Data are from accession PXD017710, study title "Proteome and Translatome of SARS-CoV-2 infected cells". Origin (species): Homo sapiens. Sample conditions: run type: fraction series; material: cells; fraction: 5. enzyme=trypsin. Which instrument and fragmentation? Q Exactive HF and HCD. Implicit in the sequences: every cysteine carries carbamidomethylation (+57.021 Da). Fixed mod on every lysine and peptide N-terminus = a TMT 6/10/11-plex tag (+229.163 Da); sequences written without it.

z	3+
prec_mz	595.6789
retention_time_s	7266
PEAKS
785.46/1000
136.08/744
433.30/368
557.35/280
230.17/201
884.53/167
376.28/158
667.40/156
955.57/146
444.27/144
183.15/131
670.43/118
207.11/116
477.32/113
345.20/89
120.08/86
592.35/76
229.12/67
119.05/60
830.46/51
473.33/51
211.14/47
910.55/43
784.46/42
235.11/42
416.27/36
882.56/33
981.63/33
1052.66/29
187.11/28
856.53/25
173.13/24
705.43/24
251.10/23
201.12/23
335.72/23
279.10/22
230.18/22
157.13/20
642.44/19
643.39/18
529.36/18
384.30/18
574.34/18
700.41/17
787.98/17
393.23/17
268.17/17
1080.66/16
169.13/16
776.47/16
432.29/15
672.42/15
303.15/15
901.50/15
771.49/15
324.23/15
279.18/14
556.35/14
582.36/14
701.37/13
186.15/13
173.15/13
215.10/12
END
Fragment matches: y(1) +K = 376.28; y(2) +G = 433.30; y(4) +AY = 667.40; y(5) +Y = 830.46; y(6) +A = 901.50; b(1) +D = 345.20; b(2) +V = 444.27; b(3) +L = 557.35; b(4) +L = 670.43; b(5) +D = 785.46; b(6) +V = 884.53; b(7) +A = 955.57; a(2) = 416.27; a(3) = 529.36; a(4) = 642.44; a(6) = 856.53; internal-DV-CO = 187.11; internal-LD-CO = 201.12; internal-AY-CO = 207.11; internal-DV = 215.10; internal-LD = 229.12; internal-AY = 235.11; imm Y = 136.08; whole tag = 230.17
Suggested sequence: DVLLDVAYAYGK [0.99]
Calculated mass: 1784.0126 Da
Intensity explained: 77%
Species: Homo sapiens